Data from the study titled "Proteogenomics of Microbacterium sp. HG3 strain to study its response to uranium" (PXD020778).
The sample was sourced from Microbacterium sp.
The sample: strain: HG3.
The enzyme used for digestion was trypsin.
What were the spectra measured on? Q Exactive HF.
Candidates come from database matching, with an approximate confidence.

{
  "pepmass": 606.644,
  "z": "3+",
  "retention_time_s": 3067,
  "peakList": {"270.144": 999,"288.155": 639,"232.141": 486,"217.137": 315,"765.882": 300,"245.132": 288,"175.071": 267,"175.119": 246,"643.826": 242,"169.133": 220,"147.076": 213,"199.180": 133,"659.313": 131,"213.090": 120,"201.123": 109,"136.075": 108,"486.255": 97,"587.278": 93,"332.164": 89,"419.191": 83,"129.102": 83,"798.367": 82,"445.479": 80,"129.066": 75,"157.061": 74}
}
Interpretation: SSLMLLSDGVRPSNEGR
Confidence: 99%
Other contenders: none
Molecular formula: C74H128N24O27S; Calculated monoisotopic mass: 1816.9101 Da; Matched intensity: 84%; Bond coverage: 9 of 16; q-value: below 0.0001; Precursor neutral mass: 1816.910 Da; Residues the ladder does not order: S7-D8, G9-R11, P12-E15
Explained peaks:
- a2+, 147.076
- b2-H2O+, 157.061
- b2+, 175.071
- y1+, 175.119
- int(SL), 201.123
- int(LM-CO), 217.137
- y2+, 232.141
- int(LM), 245.132
- b3-H2O+, 270.144
- b3+, 288.155
- int(SLM), 332.164
- b4+, 419.191
- y9++, 486.255
- y11++, 587.278
- y12++, 643.826
- y6+, 659.313
- y14++, 765.882